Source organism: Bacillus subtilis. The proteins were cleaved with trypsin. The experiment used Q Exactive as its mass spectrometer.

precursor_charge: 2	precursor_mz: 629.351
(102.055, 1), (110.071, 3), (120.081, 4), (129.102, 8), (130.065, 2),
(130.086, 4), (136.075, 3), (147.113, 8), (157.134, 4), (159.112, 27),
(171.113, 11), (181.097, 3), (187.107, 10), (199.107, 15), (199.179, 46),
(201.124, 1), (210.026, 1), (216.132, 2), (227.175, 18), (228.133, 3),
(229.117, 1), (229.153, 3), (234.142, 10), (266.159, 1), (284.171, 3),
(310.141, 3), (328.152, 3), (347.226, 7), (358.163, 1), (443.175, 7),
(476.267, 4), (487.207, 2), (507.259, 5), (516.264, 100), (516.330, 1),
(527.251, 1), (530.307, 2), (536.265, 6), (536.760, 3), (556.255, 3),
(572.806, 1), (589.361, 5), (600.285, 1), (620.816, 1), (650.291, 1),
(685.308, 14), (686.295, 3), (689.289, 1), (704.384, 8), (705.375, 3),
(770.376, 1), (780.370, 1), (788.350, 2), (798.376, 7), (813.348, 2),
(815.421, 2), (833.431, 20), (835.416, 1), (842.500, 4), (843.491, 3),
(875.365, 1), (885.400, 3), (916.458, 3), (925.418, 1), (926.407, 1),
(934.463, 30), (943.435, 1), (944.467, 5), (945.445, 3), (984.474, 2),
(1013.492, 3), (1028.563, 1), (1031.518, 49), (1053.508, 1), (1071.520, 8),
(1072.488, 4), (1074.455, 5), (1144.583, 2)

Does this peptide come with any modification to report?
No, none to report.

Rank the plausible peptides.
ILPTEDLEISK [99%]

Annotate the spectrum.
147.113 is y1 | 234.142 is y2 | 347.226 is y3 | 476.267 is y4 | 589.361 is y5 | 704.384 is y6 | 833.431 is y7 | 934.463 is y8 | 1031.518 is y9 | 516.264 is y9^2+ | 572.806 is y10^2+ | 227.175 is b2 | 129.102 is y1-H2O | 130.086 is y1-NH3 | 216.132 is y2-H2O | 815.421 is y7-H2O | 916.458 is y8-H2O | 507.259 is y9-H2O^2+ | 199.179 is a2 | 171.113 is internal-PT-CO | 181.097 is internal-PT-H2O | 199.107 is internal-PT | 201.124 is internal-IS | 229.117 is internal-DL | 443.175 is internal-PTED | 556.255 is internal-PTEDL | 102.055 is immonium E

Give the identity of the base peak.
The peak at m/z 516.264 is the ion y9^2+, which here means the last 9 residues (PTEDLEISK), charge 2+.

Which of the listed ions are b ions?
b2.